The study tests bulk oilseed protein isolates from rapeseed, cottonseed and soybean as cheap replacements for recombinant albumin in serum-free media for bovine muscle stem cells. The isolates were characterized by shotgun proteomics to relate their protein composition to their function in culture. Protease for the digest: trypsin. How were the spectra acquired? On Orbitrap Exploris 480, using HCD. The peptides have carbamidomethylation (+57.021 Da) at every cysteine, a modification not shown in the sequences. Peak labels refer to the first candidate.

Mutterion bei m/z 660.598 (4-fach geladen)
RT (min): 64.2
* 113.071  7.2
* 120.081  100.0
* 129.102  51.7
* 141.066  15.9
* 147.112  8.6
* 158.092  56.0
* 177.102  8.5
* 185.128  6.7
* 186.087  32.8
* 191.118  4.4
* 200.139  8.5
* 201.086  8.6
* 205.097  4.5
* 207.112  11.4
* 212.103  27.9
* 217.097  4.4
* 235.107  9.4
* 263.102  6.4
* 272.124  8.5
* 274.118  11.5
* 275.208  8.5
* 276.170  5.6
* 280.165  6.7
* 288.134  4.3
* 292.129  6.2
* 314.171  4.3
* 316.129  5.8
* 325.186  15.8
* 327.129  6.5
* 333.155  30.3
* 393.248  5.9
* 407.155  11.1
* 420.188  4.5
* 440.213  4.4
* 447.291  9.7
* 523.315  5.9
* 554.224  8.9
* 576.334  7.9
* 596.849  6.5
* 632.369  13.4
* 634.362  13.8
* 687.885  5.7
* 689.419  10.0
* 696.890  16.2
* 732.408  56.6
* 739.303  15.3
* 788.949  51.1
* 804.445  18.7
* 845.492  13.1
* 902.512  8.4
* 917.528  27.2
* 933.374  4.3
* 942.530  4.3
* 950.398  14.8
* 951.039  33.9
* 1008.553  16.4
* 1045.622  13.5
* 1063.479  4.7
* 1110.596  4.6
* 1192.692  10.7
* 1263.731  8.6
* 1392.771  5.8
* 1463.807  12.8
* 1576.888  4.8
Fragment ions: 120.081 is imm(F); 129.102 is y1-H2O; 147.112 is y1; 158.092 is a2; 177.102 is internal GF-CO; 185.128 is internal IA; 186.087 is b2; 200.139 is internal AK; 201.086 is internal AE; 205.097 is internal GF; 207.112 is internal FS-CO; 212.103 is internal PN; 217.097 is internal FS-H2O; 235.107 is internal FS; 263.102 is internal FD; 272.124 is internal AEA; 274.118 is internal FSG-H2O; 275.208 is y2; 276.170 is internal FK; 292.129 is internal FSG; 314.171 is internal IAE; 316.129 is b3-NH3; 325.186 is internal PNI; 327.129 is internal DPN; 333.155 is b3; 407.155 is internal SGFD; 420.188 is b4; 440.213 is internal DPNI; 447.291 is y4; 523.315 is y9++; 576.334 is y5; 596.849 is y10++; 632.369 is y11++; 634.362 is y17+++; 687.885 is y12-H2O++; 689.419 is y6; 696.890 is y12++; 732.408 is y13++; 739.303 is b7; 788.949 is y14++; 804.445 is y7; 845.492 is y15++; 902.512 is y16++; 917.528 is y8; 933.374 is b9-NH3; 942.530 is y17-NH3++; 950.398 is b9; 951.039 is y17++; 1008.553 is y18++; 1045.622 is y9; 1063.479 is b10; 1110.596 is y20++; 1192.692 is y10; 1263.731 is y11; 1392.771 is y12; 1463.807 is y13; 1576.888 is y14
Best hit: NAFSGFDPNIIAEAFKIDIETAKK (0.99)
Mods: none | Intensity explained: 94% | Neutral mass: 2638.363 Da | Order not shown by the fragments: N1-A2, G5-F6, T21-A22